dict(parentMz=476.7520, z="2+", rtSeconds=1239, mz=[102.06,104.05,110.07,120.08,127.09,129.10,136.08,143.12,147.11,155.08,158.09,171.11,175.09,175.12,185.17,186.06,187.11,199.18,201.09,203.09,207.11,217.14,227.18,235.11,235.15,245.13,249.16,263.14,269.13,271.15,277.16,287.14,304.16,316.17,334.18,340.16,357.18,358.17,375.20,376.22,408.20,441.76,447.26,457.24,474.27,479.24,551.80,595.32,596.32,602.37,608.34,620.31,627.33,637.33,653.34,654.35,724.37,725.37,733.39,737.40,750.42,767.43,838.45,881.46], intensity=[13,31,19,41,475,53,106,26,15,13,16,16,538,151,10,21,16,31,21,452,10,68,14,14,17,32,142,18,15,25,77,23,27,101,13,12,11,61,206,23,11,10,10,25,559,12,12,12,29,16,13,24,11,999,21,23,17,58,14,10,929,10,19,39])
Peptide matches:
  AMLYVAER: confident
Modifications: none | Elemental formula: C42H69N11O12S | Monoisotopic mass: 951.4848 Da | Precursor error: +4.9 ppm | Protein's organism: Nitratidesulfovibrio vulgaris | Observed mass: 951.489 Da | Order not shown by the fragments: none
Annotated peaks:
* 175.12 = y1
* 304.16 = y2
* 375.20 = y3
* 474.27 = y4
* 637.33 = y5
* 750.42 = y6
* 881.46 = y7
* 203.09 = b2
* 316.17 = b3
* 479.24 = b4
* 158.09 = y1-NH3
* 287.14 = y2-NH3
* 358.17 = y3-NH3
* 457.24 = y4-NH3
* 620.31 = y5-NH3
* 733.39 = y6-NH3
* 175.09 = a2
* 143.12 = internal-VA-CO
* 171.11 = internal-VA
* 201.09 = internal-AE
* 217.14 = internal-ML-CO
* 235.15 = internal-YV-CO
* 245.13 = internal-ML
* 249.16 = internal-LY-CO
* 263.14 = internal-YV
* 277.16 = internal-LY
* 334.18 = internal-YVA
* 408.20 = internal-MLY
* 447.26 = internal-LYVA
* 102.06 = immonium E
* 104.05 = immonium M
* 136.08 = immonium Y

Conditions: The study covers Nitratidesulfovibrio vulgaris str. Hildenborough and Methanococcus maripaludis S2. Experimental condition: material: whole cells; medium: CCMA medium, anaerobic, 37 °C; time: stationary phase. The digest was prepared with trypsin. Mass spectrometer: Orbitrap Exploris 480. Fragmentation method: HCD.